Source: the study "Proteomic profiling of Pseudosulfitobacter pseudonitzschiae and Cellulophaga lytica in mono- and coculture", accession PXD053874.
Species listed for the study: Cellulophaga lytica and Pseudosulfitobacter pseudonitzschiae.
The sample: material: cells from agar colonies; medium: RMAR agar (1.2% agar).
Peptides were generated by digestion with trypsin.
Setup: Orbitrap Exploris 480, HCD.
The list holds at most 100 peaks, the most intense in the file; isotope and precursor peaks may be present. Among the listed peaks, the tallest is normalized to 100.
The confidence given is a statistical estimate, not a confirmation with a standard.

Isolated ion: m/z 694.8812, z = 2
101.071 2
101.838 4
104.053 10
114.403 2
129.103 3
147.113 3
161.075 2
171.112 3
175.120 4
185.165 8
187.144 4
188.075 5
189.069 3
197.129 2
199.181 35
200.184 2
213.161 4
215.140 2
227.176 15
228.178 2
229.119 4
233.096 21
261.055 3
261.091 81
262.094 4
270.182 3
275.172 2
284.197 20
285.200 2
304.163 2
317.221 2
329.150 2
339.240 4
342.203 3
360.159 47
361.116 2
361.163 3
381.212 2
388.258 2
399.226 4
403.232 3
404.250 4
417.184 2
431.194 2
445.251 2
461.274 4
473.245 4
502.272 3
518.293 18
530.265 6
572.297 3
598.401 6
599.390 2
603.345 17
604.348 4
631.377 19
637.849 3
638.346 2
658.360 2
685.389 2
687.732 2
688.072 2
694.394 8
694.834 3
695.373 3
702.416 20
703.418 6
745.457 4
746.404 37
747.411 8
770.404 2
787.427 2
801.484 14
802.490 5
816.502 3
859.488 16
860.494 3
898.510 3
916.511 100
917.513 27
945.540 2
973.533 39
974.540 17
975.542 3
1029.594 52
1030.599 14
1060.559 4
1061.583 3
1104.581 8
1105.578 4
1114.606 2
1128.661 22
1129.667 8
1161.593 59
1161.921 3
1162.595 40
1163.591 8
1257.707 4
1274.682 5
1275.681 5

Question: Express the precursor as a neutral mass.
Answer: 1387.748 Da, where the mass equals 2 times (m/z − 1.00728).

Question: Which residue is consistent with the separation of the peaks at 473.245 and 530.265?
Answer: Between the peaks lies a gap of 57.020, matching glycine (G), for which the residue mass is 57.021.

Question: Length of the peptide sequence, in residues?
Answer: Residue count: 14.

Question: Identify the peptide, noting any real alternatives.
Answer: MEVLGIDIGGSGIK (0.99)

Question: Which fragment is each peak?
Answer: 147.113 is y1; 317.221 is y3; 404.250 is y4; 461.274 is y5; 518.293 is y6; 631.377 is y7; 746.404 is y8; 859.488 is y9; 916.511 is y10; 1029.594 is y11; 1128.661 is y12; 1257.707 is y13; 261.091 is b2; 360.159 is b3; 473.245 is b4; 530.265 is b5; 129.103 is y1-H2O; 233.096 is a2; 445.251 is a4; 502.272 is a5; 171.112 is LG internal; 185.165 is VL-CO internal; 213.161 is VL internal; 229.119 is EV internal; 270.182 is VLG internal; 342.203 is EVL internal; 399.226 is EVLG internal; 104.053 is M immonium; 262.094 is b2 isotope; 361.163 is b3 isotope; 747.411 is y8 isotope; 860.494 is y9 isotope; 917.513 is y10 isotope; 1030.599 is y11 isotope; 1129.667 is y12 isotope
Apparently also in the isolation window: ILGMGDVVSLVER, charge 2, m/z 694.39; its peaks: 175.120 is y1; 227.176 is b2; 284.197 is b3; 304.163 is y2; 403.232 is y3; 603.345 is y5; 702.416 is y6; 801.484 is y7; 973.533 is y9; 1161.593 is y11; 1274.682 is y12